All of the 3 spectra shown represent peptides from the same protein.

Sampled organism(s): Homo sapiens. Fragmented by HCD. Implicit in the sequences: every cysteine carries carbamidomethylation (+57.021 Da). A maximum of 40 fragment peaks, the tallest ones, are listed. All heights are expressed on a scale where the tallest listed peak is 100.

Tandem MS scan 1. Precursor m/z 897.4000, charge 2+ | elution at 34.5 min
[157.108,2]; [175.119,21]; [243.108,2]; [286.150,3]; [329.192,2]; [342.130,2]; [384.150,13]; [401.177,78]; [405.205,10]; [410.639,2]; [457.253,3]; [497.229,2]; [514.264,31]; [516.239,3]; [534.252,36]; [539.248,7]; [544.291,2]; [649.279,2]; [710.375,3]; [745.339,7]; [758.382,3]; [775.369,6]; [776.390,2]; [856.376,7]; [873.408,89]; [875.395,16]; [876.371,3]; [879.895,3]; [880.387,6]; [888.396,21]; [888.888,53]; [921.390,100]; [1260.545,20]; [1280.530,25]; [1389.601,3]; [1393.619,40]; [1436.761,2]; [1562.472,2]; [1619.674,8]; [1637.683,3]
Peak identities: 175.119: y1 | 405.205: y3 | 534.252: y4 | 649.279: y5 | 921.390: y8 | 1280.530: y11 | 1393.619: y12 | 1637.683: y14 | 286.150: b2 | 401.177: b3 | 514.264: b4 | 758.382: b6 | 873.408: b7 | 516.239: b9++ | 1260.545: b11 | 1389.601: b12 | 1619.674: b14 | 157.108: y1-H2O | 384.150: b3-NH3 | 497.229: b4-NH3 | 856.376: b7-NH3 | 888.396: precursor-H2O++ | 888.888: precursor-NH3++
ID: REDIPFDGTNDETER (0.99)

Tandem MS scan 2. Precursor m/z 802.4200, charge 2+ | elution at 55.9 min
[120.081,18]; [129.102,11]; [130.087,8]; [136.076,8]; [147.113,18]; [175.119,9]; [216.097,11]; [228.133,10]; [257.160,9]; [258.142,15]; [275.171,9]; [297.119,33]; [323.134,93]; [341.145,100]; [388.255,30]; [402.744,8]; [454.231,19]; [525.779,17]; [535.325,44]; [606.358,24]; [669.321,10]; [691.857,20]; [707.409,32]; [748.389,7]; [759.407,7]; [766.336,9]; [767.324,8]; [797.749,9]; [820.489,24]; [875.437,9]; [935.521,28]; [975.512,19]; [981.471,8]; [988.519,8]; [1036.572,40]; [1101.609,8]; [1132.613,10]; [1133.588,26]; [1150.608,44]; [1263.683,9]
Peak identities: 147.113: y1 | 275.171: y2 | 388.255: y3 | 535.325: y4 | 606.358: y5 | 707.409: y6 | 820.489: y7 | 935.521: y8 | 1036.572: y9 | 1150.608: y10 | 1263.683: y11 | 341.145: b3 | 454.231: b4 | 669.321: b6 | 129.102: y1-H2O | 130.087: y1-NH3 | 257.160: y2-H2O | 258.142: y2-NH3 | 1132.613: y10-H2O | 1133.588: y10-NH3 | 323.134: b3-H2O | 766.336: b7-H2O | 767.324: b7-NH3 | 216.097: NT internal | 228.133: LN internal | 120.081: F immonium
ID: (-17.03)-QTQLNTDLTAFLQK (0.99)

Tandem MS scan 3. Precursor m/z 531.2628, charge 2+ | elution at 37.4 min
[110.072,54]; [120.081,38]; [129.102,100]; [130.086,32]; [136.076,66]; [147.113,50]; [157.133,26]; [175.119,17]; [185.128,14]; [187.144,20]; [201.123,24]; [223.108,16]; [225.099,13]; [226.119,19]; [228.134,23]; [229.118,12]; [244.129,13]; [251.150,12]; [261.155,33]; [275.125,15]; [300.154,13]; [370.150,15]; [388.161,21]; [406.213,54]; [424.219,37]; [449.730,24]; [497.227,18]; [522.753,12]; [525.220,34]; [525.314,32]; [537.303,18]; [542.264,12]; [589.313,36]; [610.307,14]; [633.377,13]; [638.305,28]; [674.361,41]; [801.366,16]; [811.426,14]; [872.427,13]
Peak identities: 147.113: y1 | 261.155: y2 | 424.219: y3 | 537.303: y4 | 674.361: y5 | 811.426: y6 | 406.213: y6++ | 449.730: y7++ | 388.161: b3 | 525.220: b4 | 638.305: b5 | 801.366: b6 | 129.102: y1-H2O | 130.086: y1-NH3 | 244.129: y2-NH3 | 370.150: b3-H2O | 223.108: a2 | 497.227: a4 | 610.307: a5 | 522.753: precursor-NH3++ | 225.099: SH internal | 251.150: HI internal | 275.125: HH internal | 110.072: H immonium | 136.076: Y immonium
ID: YSHHIYNK (0.99)

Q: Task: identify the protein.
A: RWD domain-containing protein 2B (RWDD2B, P57060).

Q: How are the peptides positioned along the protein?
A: QTQLNTDLTAFLQK (130-143), YSHHIYNK (193-200), REDIPFDGTNDETER (256-270).

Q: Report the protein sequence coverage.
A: The sequence coverage is 37 of 319 residues, equal to 12%.